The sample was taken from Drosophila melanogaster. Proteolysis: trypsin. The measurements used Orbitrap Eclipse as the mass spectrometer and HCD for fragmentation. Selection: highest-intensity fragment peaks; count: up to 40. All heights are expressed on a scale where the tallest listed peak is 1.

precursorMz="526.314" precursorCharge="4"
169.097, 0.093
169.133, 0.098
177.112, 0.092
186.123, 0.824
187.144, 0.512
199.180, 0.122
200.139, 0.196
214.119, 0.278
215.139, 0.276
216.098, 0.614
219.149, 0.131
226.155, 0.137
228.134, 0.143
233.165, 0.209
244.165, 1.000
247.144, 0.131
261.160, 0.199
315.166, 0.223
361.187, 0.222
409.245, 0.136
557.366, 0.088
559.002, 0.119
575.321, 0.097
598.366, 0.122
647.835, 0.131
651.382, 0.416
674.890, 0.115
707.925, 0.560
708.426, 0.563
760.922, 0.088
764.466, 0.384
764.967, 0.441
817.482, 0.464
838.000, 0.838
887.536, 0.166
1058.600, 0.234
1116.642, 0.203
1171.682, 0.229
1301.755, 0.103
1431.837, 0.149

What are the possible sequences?
LTNVFIIGKGNKPYISLPK
Match probability: 0.99

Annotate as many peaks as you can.
244.165 is y2, 838.000 is y15++, 186.123 is internal-GK, 216.098 is internal-TN, 708.426 is y13++ isotope, 707.925 is y13++, 187.144 is a2, 817.482 is y7, 764.967 is y14++ isotope, 651.382 is y12++, 764.466 is y14++, 214.119 is internal-NV, 215.139 is b2, 315.166 is internal-TNV, 361.187 is internal-NVF, 233.165 is internal-FI-CO, 1116.642 is y10, 261.160 is internal-FI, 887.536 is y16++, 226.155 is y2-H2O, 409.245 is y7++, 247.144 is internal-VF, 219.149 is internal-VF-CO, 559.002 is y15+++, 1301.755 is y12, 575.321 is b5, 557.366 is y5

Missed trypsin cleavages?
Yes, 1; the enzyme did not cut after K9.

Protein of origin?
Small ribosomal subunit protein eS4 (RpS4, P41042), residues 222 to 240.